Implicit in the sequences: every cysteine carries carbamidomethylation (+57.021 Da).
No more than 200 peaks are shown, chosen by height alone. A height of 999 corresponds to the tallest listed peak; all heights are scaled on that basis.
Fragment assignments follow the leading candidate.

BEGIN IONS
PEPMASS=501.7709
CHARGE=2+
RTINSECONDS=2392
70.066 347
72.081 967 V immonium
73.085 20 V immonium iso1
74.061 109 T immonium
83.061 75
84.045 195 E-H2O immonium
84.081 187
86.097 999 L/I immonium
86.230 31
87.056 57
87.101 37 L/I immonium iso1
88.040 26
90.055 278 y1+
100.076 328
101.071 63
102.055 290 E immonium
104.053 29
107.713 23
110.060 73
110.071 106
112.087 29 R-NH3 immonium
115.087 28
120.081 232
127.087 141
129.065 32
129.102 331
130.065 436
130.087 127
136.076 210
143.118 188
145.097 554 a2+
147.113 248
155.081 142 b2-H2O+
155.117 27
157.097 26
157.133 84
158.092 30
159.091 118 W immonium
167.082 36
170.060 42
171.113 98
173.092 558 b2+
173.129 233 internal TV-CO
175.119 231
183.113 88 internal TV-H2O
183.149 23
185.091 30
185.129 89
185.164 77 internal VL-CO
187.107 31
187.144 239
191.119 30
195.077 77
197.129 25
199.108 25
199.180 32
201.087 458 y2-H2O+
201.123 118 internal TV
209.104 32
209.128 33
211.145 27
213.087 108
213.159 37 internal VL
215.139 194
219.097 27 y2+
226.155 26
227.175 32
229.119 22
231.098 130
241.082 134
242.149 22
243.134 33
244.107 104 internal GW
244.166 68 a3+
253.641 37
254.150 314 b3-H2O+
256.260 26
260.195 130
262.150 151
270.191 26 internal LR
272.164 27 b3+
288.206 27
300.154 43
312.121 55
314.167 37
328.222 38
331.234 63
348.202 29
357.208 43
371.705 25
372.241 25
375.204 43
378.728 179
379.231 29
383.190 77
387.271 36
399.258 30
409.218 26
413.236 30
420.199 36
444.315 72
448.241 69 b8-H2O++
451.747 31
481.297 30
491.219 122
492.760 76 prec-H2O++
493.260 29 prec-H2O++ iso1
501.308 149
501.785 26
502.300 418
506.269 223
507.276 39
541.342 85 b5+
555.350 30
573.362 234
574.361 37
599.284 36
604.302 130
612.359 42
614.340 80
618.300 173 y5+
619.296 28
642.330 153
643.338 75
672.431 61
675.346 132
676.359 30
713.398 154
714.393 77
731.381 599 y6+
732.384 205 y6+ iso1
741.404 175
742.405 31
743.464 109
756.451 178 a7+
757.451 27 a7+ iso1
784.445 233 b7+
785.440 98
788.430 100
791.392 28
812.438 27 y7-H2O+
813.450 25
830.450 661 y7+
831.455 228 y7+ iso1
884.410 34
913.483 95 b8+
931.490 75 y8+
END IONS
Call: ATVLRGWEA
How sure: very high
Error: -2.2 ppm; Intensity explained: 48%

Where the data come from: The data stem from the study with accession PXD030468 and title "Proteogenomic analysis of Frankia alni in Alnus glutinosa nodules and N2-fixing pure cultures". Recorded for this sample: organism: Frankia alni; strain: ACN14a. Digested with trypsin. Instrument = Q Exactive HF.